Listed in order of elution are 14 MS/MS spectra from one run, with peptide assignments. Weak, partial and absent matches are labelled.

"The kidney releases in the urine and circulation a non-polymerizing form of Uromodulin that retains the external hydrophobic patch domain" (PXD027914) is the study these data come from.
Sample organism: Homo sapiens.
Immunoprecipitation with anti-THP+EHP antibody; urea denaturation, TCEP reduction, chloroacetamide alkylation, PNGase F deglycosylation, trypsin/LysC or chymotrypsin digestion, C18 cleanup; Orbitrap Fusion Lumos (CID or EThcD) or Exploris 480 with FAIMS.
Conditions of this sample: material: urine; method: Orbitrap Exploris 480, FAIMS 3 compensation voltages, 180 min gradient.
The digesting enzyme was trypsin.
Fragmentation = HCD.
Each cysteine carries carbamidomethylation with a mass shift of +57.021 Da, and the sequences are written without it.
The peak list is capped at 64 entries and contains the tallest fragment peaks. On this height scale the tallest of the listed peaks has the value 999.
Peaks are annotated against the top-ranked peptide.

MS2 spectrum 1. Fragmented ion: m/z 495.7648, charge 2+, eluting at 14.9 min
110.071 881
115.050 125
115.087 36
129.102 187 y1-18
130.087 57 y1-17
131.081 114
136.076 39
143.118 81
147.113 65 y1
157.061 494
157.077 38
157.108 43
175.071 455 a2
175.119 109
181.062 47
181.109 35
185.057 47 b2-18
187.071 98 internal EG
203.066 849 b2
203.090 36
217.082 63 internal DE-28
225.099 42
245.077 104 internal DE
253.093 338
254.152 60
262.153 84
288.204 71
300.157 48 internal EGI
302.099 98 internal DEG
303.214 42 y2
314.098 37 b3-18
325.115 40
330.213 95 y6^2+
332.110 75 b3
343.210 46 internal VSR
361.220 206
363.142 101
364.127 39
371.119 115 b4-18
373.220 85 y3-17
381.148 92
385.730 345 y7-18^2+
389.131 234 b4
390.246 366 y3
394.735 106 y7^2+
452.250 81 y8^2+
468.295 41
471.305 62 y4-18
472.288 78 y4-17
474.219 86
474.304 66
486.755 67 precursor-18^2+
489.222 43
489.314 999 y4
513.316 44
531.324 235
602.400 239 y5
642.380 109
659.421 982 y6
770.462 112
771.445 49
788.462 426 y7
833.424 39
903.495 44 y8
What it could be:
1. SDEGIVSRK [confident]
Mods: none
Theoretical neutral mass: 989.5142 Da
Mass error: +0.9 ppm
Explained intensity: 62%
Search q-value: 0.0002
Protein: Uromodulin (UMOD, P07911)

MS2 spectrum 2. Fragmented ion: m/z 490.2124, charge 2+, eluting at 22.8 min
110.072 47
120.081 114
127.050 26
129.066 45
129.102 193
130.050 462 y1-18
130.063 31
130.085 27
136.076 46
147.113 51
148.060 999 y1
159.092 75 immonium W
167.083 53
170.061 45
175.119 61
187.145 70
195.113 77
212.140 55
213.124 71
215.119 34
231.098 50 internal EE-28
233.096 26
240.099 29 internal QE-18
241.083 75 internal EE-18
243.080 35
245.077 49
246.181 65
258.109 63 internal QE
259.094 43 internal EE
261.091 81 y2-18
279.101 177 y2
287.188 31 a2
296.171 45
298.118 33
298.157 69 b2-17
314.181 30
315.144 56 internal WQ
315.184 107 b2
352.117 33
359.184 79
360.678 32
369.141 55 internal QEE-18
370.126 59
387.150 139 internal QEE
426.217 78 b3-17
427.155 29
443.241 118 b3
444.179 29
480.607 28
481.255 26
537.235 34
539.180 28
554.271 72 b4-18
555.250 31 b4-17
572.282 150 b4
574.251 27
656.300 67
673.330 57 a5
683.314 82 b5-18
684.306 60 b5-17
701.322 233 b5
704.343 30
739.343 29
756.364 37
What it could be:
1. KWQEEME [confident]
Mods: none
Theoretical neutral mass: 978.4117 Da
Mass error: -1.5 ppm
Explained intensity: 64%
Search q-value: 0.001
Protein: Apolipoprotein A-I (APOA1, P02647)

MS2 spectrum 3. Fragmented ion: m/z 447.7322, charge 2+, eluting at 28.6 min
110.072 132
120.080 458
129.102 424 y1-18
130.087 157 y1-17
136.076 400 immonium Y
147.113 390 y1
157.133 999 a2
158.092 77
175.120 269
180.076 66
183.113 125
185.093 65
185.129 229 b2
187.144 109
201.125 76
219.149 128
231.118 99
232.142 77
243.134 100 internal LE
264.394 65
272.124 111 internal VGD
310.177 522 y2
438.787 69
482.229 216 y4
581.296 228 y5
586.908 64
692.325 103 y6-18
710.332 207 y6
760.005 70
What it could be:
1. ALEVGDYK [confident]
Mods: none
Theoretical neutral mass: 893.4494 Da
Mass error: +0.4 ppm
Explained intensity: 68%
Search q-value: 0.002
Protein: Cadherin-1 (CDH1, P12830)

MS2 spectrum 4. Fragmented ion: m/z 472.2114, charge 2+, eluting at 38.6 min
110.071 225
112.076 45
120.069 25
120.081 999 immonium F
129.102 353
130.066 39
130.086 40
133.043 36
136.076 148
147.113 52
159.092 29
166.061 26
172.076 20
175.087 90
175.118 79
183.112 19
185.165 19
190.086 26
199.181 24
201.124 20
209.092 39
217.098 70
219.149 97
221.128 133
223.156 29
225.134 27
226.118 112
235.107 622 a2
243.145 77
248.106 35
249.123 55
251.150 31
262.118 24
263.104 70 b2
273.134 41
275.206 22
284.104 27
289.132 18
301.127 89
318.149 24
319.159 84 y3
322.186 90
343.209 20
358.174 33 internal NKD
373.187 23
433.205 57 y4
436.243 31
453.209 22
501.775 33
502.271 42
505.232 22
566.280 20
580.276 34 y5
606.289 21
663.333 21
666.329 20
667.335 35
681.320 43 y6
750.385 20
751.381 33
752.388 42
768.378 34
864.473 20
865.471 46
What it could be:
1. DFTFNKDG [possible]

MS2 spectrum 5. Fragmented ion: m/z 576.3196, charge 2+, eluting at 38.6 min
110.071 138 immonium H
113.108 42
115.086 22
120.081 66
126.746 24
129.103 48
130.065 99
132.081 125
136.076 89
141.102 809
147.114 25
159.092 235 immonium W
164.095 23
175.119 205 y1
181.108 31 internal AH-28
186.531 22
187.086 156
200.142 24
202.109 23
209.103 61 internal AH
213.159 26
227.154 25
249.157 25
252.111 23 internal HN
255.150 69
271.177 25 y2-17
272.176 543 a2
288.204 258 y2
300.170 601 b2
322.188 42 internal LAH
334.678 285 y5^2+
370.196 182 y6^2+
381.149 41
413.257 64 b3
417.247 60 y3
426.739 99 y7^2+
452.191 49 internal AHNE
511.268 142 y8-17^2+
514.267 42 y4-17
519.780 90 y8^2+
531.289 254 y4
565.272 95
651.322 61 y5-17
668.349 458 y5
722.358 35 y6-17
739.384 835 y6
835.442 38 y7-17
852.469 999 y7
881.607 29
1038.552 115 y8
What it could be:
1. LWLAHNEIR [confident]
Mods: none
Theoretical neutral mass: 1150.6247 Da
Mass error: -0.1 ppm
Explained intensity: 76%
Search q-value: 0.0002
Protein: Immunoglobulin superfamily containing leucine-rich repeat protein (ISLR, O14498)

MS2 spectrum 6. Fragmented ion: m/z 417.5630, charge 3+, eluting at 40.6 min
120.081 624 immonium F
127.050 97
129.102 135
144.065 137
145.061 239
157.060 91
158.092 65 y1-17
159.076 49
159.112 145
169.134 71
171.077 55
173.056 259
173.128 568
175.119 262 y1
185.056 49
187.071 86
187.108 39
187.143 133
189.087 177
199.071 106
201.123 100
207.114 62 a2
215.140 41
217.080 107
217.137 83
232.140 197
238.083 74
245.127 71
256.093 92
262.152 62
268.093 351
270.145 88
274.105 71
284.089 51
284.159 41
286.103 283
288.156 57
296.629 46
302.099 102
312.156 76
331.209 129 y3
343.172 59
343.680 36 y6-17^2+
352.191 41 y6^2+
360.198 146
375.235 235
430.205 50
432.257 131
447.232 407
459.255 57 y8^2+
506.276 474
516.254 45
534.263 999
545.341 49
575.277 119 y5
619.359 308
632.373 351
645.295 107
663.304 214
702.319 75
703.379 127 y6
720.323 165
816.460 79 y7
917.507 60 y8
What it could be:
1. FSVTLKEDGVR [probable]
Mods: none
Theoretical neutral mass: 1249.6667 Da
Mass error: +0.4 ppm
Explained intensity: 17%
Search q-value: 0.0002
Protein: Solute carrier family 25 member 3 (SLC25A3, Q00325)

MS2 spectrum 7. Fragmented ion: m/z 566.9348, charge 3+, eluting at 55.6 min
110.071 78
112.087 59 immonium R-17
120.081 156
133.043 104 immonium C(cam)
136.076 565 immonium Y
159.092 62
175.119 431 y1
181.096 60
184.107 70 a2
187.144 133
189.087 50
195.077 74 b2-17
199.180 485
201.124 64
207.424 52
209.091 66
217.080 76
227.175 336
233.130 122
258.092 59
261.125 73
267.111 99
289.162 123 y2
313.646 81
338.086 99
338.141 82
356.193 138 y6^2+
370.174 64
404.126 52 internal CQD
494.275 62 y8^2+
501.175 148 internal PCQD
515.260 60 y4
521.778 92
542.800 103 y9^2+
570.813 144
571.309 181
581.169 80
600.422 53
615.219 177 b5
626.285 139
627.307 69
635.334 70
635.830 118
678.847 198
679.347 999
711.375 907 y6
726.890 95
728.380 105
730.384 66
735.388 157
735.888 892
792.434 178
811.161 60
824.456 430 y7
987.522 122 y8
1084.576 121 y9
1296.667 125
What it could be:
1. NPCQDPYILT(-18.01)PENR [probable]
Mods: dehydration on T10
Theoretical neutral mass: 1697.7832 Da
Mass error: -0.3 ppm
Explained intensity: 38%
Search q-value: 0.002
Protein: EGF-containing fibulin-like extracellular matrix protein 1 (EFEMP1, Q12805)

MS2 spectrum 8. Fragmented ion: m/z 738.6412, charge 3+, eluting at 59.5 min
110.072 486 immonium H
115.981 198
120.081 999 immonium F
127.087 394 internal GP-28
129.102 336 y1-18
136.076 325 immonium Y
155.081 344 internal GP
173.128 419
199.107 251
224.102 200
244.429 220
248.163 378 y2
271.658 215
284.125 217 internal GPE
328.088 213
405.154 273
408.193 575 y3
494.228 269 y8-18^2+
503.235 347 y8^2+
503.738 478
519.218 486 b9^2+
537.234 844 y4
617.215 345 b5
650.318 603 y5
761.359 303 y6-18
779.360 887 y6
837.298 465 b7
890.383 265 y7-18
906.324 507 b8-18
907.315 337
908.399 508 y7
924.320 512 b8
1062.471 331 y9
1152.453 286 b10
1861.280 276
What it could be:
1. FGCHDGYSLDGPEEIECTK [confident]
Mods: only the fixed ones
Theoretical neutral mass: 2212.9041 Da
Mass error: -1.1 ppm
Explained intensity: 78%
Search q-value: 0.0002
Protein: Beta-2-glycoprotein 1 (APOH, P02749)

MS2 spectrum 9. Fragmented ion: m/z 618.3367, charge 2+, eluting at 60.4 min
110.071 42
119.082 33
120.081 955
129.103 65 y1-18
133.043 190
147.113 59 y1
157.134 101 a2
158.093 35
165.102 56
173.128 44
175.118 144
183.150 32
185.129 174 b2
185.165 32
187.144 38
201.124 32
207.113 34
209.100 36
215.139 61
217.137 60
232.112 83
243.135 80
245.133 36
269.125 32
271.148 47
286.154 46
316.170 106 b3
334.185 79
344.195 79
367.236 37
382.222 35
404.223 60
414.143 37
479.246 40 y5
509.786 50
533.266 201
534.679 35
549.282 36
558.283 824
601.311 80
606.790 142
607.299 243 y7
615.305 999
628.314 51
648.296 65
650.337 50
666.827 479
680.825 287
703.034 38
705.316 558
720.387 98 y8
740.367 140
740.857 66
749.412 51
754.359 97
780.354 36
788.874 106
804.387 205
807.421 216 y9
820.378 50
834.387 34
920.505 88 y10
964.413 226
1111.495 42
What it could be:
1. LAMLSLGAGSSTK [probable]
Mods: none
Theoretical neutral mass: 1234.6591 Da
Mass error: -0.2 ppm
Explained intensity: 14%
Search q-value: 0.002
Protein: Plasma serine protease inhibitor (SERPINA5, P05154)

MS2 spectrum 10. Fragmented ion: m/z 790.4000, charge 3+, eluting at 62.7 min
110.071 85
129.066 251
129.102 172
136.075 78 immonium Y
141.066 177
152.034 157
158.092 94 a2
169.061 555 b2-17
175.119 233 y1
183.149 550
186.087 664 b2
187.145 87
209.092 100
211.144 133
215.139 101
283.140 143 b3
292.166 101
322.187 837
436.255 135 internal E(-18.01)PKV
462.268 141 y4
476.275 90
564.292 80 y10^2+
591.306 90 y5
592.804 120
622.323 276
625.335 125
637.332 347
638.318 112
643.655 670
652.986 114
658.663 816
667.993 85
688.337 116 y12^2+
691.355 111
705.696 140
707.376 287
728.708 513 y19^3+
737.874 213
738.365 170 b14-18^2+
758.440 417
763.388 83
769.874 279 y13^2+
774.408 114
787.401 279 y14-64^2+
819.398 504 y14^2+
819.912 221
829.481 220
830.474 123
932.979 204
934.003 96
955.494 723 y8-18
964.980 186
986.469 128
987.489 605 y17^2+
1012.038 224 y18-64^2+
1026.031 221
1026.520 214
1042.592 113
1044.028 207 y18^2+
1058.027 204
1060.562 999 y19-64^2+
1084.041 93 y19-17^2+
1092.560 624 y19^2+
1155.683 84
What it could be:
1. GQPLE(-18.01)PKVYTM(+15.99)GPPREELSSR [probable]
Mods: dehydration on E5 and oxidation on M11
Theoretical neutral mass: 2368.1845 Da
Mass error: -2.7 ppm
Explained intensity: 46%
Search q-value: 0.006

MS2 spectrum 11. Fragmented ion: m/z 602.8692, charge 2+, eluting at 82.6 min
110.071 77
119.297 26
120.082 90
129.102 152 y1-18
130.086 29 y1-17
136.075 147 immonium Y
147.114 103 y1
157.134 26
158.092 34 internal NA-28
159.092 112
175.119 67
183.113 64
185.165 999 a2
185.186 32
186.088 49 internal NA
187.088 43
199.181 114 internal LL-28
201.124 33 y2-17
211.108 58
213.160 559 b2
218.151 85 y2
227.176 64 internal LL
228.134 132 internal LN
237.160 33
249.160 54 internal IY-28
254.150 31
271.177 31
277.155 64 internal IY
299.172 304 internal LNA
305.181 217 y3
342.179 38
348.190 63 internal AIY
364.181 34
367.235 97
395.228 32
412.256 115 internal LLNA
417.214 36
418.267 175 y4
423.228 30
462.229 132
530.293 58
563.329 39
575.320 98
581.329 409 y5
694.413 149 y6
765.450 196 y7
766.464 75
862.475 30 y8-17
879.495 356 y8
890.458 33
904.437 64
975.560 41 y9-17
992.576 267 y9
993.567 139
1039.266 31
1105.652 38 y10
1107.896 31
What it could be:
1. VLLNAIYLSAK [confident]
Mods: none
Theoretical neutral mass: 1203.7227 Da
Mass error: +0.9 ppm
Explained intensity: 75%
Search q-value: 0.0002
Protein: Plasma protease C1 inhibitor (SERPING1, P05155)

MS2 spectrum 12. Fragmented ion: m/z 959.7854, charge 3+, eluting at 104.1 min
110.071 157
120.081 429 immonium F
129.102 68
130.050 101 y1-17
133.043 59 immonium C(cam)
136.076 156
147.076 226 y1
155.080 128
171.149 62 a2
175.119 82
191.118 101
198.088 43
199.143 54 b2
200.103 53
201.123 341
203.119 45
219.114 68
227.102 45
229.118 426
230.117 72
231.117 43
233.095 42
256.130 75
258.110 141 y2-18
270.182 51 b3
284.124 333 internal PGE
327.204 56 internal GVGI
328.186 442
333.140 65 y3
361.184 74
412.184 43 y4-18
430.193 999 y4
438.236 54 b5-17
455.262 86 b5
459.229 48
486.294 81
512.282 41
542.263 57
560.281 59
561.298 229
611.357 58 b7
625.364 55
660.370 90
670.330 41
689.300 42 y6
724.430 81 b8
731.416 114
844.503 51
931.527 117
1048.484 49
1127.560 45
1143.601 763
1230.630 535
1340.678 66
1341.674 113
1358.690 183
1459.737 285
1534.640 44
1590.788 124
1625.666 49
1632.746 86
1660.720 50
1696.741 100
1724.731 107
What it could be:
1. VVAQGVGIPEDSIFTM(+15.99)ADRGECVPGEQ [probable]
Mods: oxidation on M16
Theoretical neutral mass: 2876.3321 Da
Mass error: +0.8 ppm
Explained intensity: 33%
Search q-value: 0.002
Protein: Protein AMBP (AMBP, P02760)

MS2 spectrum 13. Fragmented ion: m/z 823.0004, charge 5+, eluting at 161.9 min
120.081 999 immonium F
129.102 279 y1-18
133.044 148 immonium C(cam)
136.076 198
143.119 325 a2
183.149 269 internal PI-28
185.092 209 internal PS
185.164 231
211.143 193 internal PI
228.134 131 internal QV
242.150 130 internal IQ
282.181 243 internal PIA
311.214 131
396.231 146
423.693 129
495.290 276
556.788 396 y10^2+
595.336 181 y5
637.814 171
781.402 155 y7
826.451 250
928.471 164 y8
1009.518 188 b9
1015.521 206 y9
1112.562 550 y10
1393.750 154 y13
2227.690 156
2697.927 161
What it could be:
1. GIFFDKN(+0.98)VSMSSECSTTPSPGIQVFPIAPSFADTFLSK [possible]
2. GIFFDKNVSMSSECSTTPSPGIQ(+0.98)VFPIAPSFADTFLSK [unlikely]

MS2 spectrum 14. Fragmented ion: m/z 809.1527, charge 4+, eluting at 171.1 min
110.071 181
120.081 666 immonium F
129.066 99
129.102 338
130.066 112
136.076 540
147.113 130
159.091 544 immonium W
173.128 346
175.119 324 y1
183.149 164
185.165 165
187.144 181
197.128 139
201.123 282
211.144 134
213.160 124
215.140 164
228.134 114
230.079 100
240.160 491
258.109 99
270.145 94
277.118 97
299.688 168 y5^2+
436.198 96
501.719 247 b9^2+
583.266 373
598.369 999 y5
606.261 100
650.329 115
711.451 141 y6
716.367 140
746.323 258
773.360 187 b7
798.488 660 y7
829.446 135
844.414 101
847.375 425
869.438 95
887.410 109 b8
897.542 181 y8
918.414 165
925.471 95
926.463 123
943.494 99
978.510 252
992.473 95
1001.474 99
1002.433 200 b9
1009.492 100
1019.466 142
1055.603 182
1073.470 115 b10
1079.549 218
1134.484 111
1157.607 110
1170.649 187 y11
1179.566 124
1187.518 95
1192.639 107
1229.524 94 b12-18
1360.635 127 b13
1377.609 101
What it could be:
1. MGDREALNN(+0.98)ASSLFEQWLN(+0.98)GTVSLPVNLR [probable]
2. MGDREALN(+0.98)NASSLFEQWLN(+0.98)GTVSLPVNLR [unlikely]
Mods: deamidation on N9 and deamidation on N19
Theoretical neutral mass: 3232.5823 Da
Mass error: -0.2 ppm
Explained intensity: 38%
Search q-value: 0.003
Protein: Glutamyl aminopeptidase (ENPEP, Q07075)